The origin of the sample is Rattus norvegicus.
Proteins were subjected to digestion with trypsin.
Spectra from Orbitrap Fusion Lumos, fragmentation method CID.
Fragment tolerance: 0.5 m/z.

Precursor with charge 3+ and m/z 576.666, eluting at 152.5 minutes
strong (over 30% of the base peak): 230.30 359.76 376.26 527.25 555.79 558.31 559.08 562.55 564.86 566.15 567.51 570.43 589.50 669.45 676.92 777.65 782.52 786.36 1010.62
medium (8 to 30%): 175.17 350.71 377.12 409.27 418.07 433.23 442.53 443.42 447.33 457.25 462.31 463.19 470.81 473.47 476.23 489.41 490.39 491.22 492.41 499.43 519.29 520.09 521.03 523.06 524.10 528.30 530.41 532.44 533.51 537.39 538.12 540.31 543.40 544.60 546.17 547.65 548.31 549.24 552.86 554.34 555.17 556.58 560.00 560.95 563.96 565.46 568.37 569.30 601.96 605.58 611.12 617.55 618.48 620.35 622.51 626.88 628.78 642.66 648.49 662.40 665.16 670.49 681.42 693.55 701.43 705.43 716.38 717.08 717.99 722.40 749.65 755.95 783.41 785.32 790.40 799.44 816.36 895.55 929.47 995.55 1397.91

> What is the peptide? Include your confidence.
[TMT6plex]-LNLVLIDEEERR
Reliability: 99%

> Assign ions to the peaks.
{"359.76": "y5++", "570.43": "b3 or b8++", "777.65": "b11++", "669.45": "b4", "782.52": "b5", "589.50": "y4", "1010.62": "b7", "670.49": "b4 M+1", "816.36": "y6-NH3", "693.55": "y11++", "895.55": "b6", "530.41": "y8++", "929.47": "y7-NH3", "175.17": "y1", "783.41": "b5 M+1", "457.25": "b2"}

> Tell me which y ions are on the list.
y1, y4, y5, y8 and y11.

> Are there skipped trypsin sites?
The number of missed sites is 1: after R11.